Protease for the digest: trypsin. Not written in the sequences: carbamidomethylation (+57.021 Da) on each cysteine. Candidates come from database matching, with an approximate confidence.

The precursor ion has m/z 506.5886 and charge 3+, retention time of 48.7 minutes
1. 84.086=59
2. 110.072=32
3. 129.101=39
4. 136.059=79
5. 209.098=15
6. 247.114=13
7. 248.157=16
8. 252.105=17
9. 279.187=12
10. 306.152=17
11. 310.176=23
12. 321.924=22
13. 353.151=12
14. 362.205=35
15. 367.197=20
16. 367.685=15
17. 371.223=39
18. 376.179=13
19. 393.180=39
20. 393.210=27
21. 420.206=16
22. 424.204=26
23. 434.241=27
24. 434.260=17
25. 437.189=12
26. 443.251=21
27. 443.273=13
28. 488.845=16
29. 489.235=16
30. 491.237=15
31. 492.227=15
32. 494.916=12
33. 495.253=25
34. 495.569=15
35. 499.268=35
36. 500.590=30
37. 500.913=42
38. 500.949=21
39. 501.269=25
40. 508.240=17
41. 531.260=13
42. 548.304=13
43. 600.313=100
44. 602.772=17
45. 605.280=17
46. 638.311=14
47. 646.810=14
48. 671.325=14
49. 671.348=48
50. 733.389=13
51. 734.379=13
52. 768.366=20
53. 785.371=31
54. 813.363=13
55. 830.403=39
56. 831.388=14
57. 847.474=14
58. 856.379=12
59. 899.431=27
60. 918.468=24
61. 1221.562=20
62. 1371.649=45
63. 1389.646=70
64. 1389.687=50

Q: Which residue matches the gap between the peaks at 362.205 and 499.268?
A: The separation is 137.063, consistent with histidine (H) at residue mass 137.059.

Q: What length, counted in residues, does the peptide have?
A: 14 residues in total.

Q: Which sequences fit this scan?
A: KPAHNANNATHNTK [0.99]

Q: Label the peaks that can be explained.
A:
| m/z | ion |
|---|---|
| 110.072 | immonium H |
| 248.157 | y2+ |
| 279.187 | b3-H2O+ |
| 362.205 | y3+ |
| 367.197 | b7++ |
| 424.204 | b8++ |
| 437.189 | HNAN internal |
| 491.237 | PAHNA internal |
| 499.268 | y4+ |
| 500.590 | precursor-H2O+++ |
| 500.913 | precursor-NH3+++ |
| 531.260 | b5-NH3+ |
| 548.304 | b5+ |
| 600.313 | y5+ |
| 602.772 | y11-NH3++ |
| 605.280 | PAHNAN internal |
| 646.810 | y12++ |
| 671.348 | y6+ |
| 768.366 | y7-NH3+ |
| 830.403 | b8-NH3+ |
| 899.431 | y8+ |
| 918.468 | b9+ |
| 1221.562 | y11+ |
| 1371.649 | b13+ |
| 1389.646 | y13+ |

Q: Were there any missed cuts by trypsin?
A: No site was missed.

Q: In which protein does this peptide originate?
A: Putative peptidyl-prolyl cis-trans isomerase HP_0175 (HP_0175, P56112, Helicobacter pylori), residues 22 to 35.

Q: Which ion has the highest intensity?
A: The peak at m/z 600.313 is assigned to y5+, which represents the last 5 residues (THNTK), charge 1+.

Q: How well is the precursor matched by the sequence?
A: Theoretical m/z 506.5904; mass error -3.6 ppm.